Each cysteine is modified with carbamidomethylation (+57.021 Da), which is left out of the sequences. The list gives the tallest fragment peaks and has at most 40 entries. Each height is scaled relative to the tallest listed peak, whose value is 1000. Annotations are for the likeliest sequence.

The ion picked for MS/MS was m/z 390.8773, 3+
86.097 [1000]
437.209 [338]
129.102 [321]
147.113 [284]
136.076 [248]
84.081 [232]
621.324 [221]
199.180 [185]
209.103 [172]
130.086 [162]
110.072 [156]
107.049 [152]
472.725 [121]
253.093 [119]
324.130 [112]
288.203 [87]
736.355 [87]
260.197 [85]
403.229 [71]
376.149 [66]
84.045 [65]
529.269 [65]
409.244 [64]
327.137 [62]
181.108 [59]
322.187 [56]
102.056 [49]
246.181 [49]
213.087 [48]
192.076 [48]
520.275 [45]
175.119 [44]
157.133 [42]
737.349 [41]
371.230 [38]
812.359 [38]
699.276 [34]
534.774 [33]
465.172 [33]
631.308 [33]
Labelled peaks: 147.113 y1 +K, 246.181 y2 +V, 409.244 y3 +Y, 621.324 y5 +PD, 736.355 y6 +D, 437.209 y7^2 +H, 472.725 y8^2 +A, 529.269 y9^2 +L, 129.102 y1-H2O, 130.086 y1-NH3, 199.180 a2, 181.108 int. AH-CO, 209.103 int. AH, 213.087 int. DP, 253.093 int. HD, 322.187 int. LAH, 324.130 int. AHD, 376.149 int. PDY, 465.172 int. HDPD, 84.081 K-NH3 immonium, 86.097 L/I immonium, 110.072 H immonium, 136.076 Y immonium
Leading candidate: LLAHDPDYVK
ID confidence: 99%
Formula: C54H83N13O16 | Intensity explained: 81% | Bond coverage: 8 of 9 | Source protein: Sister chromatid cohesion protein PDS5 homolog B (PDS5B, Q9NTI5) | Taxon: Homo sapiens | Observed mass: 1169.610 Da | Order not shown by the fragments: P6-D7

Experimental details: Species: Homo sapiens. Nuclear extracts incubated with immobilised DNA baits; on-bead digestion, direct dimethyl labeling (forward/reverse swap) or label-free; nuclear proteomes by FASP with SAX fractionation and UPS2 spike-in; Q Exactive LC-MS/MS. Recorded for this sample: material: peripheral blood mononuclear cell nuclear extract; treatment: none (nuclear proteome); extract: nuclear extract, FASP digest; method: label-free, SAX fractionation; fraction: SAX pH 8. Method used for fragmentation: HCD.